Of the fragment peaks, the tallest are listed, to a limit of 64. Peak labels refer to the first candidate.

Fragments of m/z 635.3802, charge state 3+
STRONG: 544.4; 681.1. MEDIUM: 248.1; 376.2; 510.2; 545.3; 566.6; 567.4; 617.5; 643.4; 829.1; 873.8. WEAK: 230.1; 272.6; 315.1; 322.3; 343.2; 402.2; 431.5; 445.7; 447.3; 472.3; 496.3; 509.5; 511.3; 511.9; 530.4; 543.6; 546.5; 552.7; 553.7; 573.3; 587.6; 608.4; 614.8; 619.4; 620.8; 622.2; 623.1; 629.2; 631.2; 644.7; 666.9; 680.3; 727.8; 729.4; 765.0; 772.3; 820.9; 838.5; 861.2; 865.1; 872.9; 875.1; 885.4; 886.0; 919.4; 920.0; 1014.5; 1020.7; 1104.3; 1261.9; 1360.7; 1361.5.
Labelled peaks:
y1 376.2
y2 447.3
y3++ 272.6
y4 643.4
y5 772.3
y6 885.4
y7 1014.5
y11++ 666.9
b8++ 510.2
b9++ 566.6
b11 1360.7
b11++ 681.1
b12++ 729.4
b13++ 765.0
y3 or a3 544.4
b11 iso1 1361.5
Candidate: TK[+229.1629]LGSSSEIEVPAK[+229.1629] [90%]
PTMs: a TMT 6/10/11-plex tag on K2 and a TMT 6/10/11-plex tag on K14
Formula: C78[13C]8H148N18[15N]2O27
Calculated mass: 1903.1032 Da
Error: +8.2 ppm
Protein match: MICOS complex subunit MIC27 (APOOL, Q6UXV4)
Protein positions: 199-212
Neutral mass: 1903.119 Da

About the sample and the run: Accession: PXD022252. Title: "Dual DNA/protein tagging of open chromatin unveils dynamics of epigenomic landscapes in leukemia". Sample origin: Homo sapiens. Conditions of this sample: material: nuclear lysate; extract: streptavidin enrichment of biotin-tagged chromatin proteins. Enzyme: trypsin. Instrument: LTQ Orbitrap; fragmentation: CID. Fragment tolerance: 0.5 m/z.